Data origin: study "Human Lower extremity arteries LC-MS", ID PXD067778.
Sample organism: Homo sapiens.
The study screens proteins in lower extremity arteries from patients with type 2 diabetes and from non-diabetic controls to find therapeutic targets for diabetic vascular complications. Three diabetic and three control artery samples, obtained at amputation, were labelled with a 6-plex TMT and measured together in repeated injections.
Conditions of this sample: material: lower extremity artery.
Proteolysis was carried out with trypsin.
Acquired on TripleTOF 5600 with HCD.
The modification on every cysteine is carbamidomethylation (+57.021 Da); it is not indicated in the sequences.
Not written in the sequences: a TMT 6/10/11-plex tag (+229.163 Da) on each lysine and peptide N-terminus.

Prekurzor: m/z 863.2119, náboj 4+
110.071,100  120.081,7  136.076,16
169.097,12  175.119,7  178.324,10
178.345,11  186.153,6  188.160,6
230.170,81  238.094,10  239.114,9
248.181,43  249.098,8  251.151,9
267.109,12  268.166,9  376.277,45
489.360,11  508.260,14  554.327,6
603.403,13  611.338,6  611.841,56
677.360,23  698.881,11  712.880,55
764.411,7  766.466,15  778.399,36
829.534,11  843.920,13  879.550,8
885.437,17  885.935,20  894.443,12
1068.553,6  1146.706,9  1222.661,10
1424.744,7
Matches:
1) YDKIEDMAMMTHLHEPAVLYNLK (firm)
Modified residues: only the fixed ones; Chemical formula: C147[13C]12H252N33[15N]3O42S3; Mass error: +0.6 ppm; Matched intensity: 80%; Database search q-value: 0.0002; Precursor neutral mass: 3448.818 Da; Order taken from the database: Y1-D2, K3-E5, H12-E15, P16-V18
Assignments: 376.277: y1 | 489.360: y2 | 603.403: y3 | 766.466: y4 | 879.550: y5 | 1146.706: y8 | 508.260: b2 | 554.327: b5 2+ | 611.841: b6 2+ | 677.360: b7 2+ | 1424.744: b8 | 712.880: b8 2+ | 778.399: b9 2+ | 843.920: b10 2+ | 894.443: b11 2+ | 885.437: b11-H2O 2+ | 885.935: b11-NH3 2+ | 169.097: PA internal | 239.114: TH internal | 249.098: HE-H2O internal | 251.151: HL internal | 267.109: HE internal | 268.166: PAV internal | 110.071: imm. H | 136.076: imm. Y | 230.170: tag ion